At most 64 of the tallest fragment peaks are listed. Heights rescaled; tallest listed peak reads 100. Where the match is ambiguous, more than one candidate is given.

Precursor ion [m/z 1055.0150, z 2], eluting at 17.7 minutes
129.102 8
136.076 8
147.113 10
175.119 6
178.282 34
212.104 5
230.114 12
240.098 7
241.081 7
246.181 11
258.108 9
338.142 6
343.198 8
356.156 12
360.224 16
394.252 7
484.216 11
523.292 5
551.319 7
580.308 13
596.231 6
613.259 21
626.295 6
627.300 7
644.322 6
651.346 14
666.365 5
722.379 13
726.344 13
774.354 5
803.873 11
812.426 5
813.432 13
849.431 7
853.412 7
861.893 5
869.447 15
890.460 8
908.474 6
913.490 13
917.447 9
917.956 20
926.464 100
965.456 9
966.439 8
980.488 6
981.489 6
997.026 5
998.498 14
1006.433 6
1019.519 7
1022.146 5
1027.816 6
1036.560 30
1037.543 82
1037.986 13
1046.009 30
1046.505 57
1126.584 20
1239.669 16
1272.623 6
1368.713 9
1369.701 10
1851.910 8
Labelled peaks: y1-H2O at 129.102, imm. Y at 136.076, y1 at 147.113, a2 at 230.114, b2-H2O at 240.098, b2-NH3 at 241.081, y2 at 246.181, b2 at 258.108, y3-NH3 at 343.198, int(PGSN) at 356.156, y3 at 360.224, int(PGSNQ) at 484.216, y4 at 523.292, y5 at 580.308, b6-NH3 at 596.231, b6 at 613.259, y6 at 651.346, y7 at 722.379, y15^2+ at 849.431, y8 at 869.447, y17-H2O^2+ at 917.447, y17-NH3^2+ at 917.956, y17^2+ at 926.464, y9-H2O at 980.488, y9-H2O 13C at 981.489, y9 at 998.498, precursor-H2O^2+ at 1046.009, precursor-NH3^2+ at 1046.505, y10 at 1126.584, y11 at 1239.669, y12 at 1368.713, y17 at 1851.910
Shortlist:
1) QEPGSNQEIKEFAAGYNVK	high, 99%
Modified residues: none
Chemical formula: C92H141N25O32
Calculated monoisotopic mass: 2108.0174 Da
Precursor error: -0.9 ppm
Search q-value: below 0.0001
Measured neutral mass: 2108.015 Da
Stretches of unproven order: Q1-E2, P3-G4, S5-N6

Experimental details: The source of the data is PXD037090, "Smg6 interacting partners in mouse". The biological material was derived from Mus musculus. The study asks how the NMD endonuclease SMG6 acts in male germ cells and whether it links to the chromatoid body and the piRNA pathway. Testis lysates from adult mice were immunoprecipitated with anti-SMG6, anti-SMG7 or rabbit IgG control, and the bound proteins were identified by mass spectrometry. Sample details: material: chromatoid body from testis; genotype: control (Smg6 floxed, Ngn3-Cre negative); extract: DDX4 immunoprecipitation (chromatoid body isolation). Protein cleavage by trypsin. Spectra were acquired by HCD fragmentation; the instrument was LTQ Orbitrap Elite.